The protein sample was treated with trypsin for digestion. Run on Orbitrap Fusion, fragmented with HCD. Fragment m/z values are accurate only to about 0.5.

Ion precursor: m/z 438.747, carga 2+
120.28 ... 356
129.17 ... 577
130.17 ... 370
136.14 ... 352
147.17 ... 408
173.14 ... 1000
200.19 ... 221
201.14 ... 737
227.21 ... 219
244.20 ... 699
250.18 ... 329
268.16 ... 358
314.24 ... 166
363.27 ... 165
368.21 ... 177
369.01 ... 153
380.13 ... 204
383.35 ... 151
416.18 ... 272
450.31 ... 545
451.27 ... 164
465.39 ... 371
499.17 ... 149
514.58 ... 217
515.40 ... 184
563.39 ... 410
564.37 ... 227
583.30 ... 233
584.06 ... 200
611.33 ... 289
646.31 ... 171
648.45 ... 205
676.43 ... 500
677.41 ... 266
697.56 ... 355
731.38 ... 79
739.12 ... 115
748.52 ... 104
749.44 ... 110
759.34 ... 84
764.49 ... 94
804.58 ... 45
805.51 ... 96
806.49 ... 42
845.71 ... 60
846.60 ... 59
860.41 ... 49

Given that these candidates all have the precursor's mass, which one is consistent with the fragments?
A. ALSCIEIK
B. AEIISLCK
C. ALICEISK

B; AEIISLCK. The counts of b and y ions that match are 2 for A, 10 for B and 2 for C.

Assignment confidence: secure
Annotation: 129.17 (y1-H2O), 147.17 (y1), 173.14 (a2), 201.14 (b2), 250.18 (y2), 314.24 (b3), 363.27 (y3), 450.31 (y4), 451.27 (y4 M+1), 563.39 (y5), 676.43 (y6), 677.41 (y6 M+1), 805.51 (y7), 806.49 (y7 M+1)